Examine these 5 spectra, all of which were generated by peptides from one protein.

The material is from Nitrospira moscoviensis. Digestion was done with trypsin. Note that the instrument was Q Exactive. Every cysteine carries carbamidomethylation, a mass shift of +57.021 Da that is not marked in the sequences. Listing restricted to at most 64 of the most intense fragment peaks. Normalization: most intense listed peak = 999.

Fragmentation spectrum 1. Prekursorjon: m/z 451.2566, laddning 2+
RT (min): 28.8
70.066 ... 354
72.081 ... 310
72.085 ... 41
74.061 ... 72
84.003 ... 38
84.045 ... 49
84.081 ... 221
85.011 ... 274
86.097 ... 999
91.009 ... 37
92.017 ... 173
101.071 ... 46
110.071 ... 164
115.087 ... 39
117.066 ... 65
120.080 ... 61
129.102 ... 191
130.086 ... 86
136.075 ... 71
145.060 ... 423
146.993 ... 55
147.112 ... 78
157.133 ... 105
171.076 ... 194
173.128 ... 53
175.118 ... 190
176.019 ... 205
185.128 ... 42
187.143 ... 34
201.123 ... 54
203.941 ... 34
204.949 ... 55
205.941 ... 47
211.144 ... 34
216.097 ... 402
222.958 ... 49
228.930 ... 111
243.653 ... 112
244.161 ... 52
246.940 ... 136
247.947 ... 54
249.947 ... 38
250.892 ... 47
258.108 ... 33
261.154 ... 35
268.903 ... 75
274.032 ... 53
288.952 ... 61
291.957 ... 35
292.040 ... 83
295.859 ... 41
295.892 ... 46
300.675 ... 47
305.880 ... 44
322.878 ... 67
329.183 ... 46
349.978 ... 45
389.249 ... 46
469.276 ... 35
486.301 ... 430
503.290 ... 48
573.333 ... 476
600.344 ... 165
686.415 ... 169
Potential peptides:
* SGALSPLTR, probability 0.99
Annotation: {"imm P": 70.066, "imm T": 74.061, "imm L/I": 86.097, "a2": 117.066, "b2": 145.060, "int(AL-CO)": 157.133, "int(LS-CO)": 173.128, "y1": 175.118, "int(AL)": 185.128, "int(LS)": 201.123, "int(PL)": 211.144, "b3": 216.097, "y4++": 243.653, "b4": 329.183, "y3": 389.249, "y4-NH3": 469.276, "y4": 486.301, "y5": 573.333, "y6": 686.415}

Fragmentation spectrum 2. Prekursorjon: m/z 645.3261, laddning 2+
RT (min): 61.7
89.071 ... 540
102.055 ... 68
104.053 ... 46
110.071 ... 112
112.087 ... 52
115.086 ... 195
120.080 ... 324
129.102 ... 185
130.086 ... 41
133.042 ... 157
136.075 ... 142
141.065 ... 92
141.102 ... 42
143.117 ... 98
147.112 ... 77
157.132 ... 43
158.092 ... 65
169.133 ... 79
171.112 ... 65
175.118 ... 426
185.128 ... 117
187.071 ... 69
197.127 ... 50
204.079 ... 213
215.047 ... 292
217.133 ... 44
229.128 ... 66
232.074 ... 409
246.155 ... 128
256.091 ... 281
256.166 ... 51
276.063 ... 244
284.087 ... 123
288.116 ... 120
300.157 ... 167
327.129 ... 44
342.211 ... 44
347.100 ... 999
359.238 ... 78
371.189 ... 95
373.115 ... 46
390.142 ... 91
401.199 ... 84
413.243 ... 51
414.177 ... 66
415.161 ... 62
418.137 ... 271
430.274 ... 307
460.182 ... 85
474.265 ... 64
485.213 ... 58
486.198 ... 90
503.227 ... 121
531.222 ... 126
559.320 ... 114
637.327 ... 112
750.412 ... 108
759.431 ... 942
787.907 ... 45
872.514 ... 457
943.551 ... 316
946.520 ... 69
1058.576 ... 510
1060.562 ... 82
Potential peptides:
* ACDALISEALAR, probability 0.99
Annotation: {"imm E": 102.055, "imm R-NH3": 112.087, "imm C(cam)": 133.042, "int(AL-CO)": 157.132, "y1-NH3": 158.092, "y1": 175.118, "int(AL)": 185.128, "int(DA)": 187.071, "a2": 204.079, "y2-NH3": 229.128, "b2": 232.074, "y2": 246.155, "int(ALA)": 256.166, "int(CD)": 276.063, "int(SEA)": 288.116, "y3-NH3": 342.211, "b3": 347.100, "y3": 359.238, "a4": 390.142, "int(ISEA)": 401.199, "b4": 418.137, "y4": 430.274, "int(CDAL)": 460.182, "a5": 503.227, "b5": 531.222, "y5": 559.320, "y7": 759.431, "y8": 872.514, "y9": 943.551, "y10": 1058.576}

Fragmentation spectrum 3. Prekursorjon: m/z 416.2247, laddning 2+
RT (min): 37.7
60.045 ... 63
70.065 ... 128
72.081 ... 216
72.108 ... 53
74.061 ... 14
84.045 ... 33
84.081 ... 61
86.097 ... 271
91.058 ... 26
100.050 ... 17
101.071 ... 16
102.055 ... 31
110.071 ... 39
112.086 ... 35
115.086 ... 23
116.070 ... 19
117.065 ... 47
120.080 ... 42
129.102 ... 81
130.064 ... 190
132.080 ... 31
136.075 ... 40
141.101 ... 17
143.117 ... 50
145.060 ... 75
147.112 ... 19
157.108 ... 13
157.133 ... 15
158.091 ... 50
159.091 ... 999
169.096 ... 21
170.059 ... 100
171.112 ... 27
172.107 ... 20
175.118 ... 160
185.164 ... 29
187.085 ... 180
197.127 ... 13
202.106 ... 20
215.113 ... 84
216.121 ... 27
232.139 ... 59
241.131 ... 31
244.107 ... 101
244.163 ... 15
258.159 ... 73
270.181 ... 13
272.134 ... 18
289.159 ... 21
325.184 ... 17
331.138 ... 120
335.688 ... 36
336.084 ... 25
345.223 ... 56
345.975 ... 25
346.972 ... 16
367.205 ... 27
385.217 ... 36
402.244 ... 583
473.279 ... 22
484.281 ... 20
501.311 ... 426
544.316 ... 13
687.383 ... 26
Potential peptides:
* SGWVGIGR, probability 0.99
Annotation: {"a1": 60.045, "imm V": 72.081, "imm L/I": 86.097, "imm R-NH3": 112.086, "a2": 117.065, "int(GI-CO)": 143.117, "b2": 145.060, "y1-H2O": 157.108, "y1-NH3": 158.091, "imm W": 159.091, "int(GI)": 171.112, "y1": 175.118, "y2-NH3": 215.113, "y2": 232.139, "int(GW)": 244.107, "int(VGI)": 270.181, "b3": 331.138, "y6-NH3++": 335.688, "y3": 345.223, "y4-NH3": 385.217, "y4": 402.244, "y5-NH3": 484.281, "y5": 501.311, "y6": 687.383}

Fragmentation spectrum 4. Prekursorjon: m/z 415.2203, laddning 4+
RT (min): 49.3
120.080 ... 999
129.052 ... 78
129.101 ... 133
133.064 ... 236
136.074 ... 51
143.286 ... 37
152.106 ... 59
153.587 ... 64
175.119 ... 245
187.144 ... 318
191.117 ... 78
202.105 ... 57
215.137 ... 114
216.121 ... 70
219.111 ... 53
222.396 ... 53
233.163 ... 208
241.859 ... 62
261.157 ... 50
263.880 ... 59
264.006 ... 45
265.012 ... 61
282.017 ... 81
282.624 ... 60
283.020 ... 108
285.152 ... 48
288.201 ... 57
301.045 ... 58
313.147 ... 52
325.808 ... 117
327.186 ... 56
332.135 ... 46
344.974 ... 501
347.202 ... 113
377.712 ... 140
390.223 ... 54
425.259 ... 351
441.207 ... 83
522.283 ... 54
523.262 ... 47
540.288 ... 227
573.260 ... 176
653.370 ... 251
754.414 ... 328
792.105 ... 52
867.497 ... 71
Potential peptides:
* KSNQDAFLTLDHLR, probability 0.99
Annotation: {"imm F": 120.080, "y1": 175.119, "int(LT-CO)": 187.144, "int(AF-CO)": 191.117, "int(LT)": 215.137, "int(AF)": 219.111, "int(FL-CO)": 233.163, "int(FL)": 261.157, "y2": 288.201, "b3-NH3": 313.147, "y5++": 327.186, "y6++": 377.712, "y3": 425.259, "b4-NH3": 441.207, "y4-H2O": 522.283, "y4-NH3": 523.262, "y4": 540.288, "b5": 573.260, "y5": 653.370, "y6": 754.414, "y7": 867.497}

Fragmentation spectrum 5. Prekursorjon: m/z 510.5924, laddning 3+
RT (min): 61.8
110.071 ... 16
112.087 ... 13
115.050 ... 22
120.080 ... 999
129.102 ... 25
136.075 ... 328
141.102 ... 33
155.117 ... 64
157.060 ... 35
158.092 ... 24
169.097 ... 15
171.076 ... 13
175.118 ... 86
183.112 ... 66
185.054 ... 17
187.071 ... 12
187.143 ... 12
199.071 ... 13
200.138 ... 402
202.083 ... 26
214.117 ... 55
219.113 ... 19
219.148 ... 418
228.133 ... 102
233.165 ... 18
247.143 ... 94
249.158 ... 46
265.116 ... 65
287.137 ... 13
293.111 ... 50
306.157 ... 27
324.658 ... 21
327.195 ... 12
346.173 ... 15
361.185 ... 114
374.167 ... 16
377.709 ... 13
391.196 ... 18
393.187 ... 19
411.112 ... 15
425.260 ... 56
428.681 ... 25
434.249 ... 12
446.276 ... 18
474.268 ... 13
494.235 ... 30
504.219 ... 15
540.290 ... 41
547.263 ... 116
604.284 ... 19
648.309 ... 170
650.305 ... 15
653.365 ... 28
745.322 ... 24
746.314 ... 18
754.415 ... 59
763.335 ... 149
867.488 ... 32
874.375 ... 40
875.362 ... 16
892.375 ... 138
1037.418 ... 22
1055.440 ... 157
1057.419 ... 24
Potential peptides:
* SNQDAFLTLDHLR, probability 0.99
Annotation: {"imm H": 110.071, "imm R-NH3": 112.087, "imm F": 120.080, "y1-NH3": 158.092, "y1": 175.118, "b2-NH3": 185.054, "b2": 202.083, "y5++": 327.195, "y6++": 377.709, "y3": 425.260, "y7++": 434.249, "y4": 540.290, "y5": 653.365, "y6": 754.415, "y7": 867.488}

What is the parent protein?
PPM-type phosphatase domain-containing protein (NITMOv2_1451, A0A0K2GAA2).

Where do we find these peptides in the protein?
SGWVGIGR (2-9), KSNQDAFLTLDHLR (17-30), SNQDAFLTLDHLR (18-30), SGALSPLTR (133-141), ACDALISEALAR (224-235).

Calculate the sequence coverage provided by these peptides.
17% coverage, from 43 of 249 residues.